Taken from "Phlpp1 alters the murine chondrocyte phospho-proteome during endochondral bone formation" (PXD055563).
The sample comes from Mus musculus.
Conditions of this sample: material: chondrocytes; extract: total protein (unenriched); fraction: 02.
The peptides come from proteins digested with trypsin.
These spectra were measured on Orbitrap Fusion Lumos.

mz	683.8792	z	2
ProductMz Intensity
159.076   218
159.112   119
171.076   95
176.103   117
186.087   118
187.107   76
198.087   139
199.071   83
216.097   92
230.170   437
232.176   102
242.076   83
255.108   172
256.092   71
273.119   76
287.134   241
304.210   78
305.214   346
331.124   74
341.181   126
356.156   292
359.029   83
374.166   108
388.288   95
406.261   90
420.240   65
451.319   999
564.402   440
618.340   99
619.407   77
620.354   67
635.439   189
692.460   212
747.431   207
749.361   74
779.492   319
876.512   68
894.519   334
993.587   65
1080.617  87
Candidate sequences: {"TGQSVDSGAIK(+304.21)": "99%"}
Modified residues: a TMTpro tag on K11 | Mass error: +1.0 ppm | Intensity explained: 70% | Backbone bonds with an ion: 9 of 10 | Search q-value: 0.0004 | Organism: Mus musculus | Measured neutral mass: 1365.744 Da
Peaks accounted for: {"b2": 159.076, "int(SV-CO)": 159.112, "int(GQ)": 186.087, "int(SV)": 187.107, "int(QS-H2O)": 198.087, "int(QS)": 216.097, "int(GQS-H2O)": 255.108, "int(GQS)": 273.119, "b3": 287.134, "cleaved tag": 305.214, "int(DSGA)": 331.124, "b4-H2O": 356.156, "b4": 374.166, "y1": 451.319, "y2": 564.402, "y3": 635.439, "y4": 692.460, "y5": 779.492, "y6-H2O": 876.512, "y6": 894.519, "y7": 993.587, "y8": 1080.617}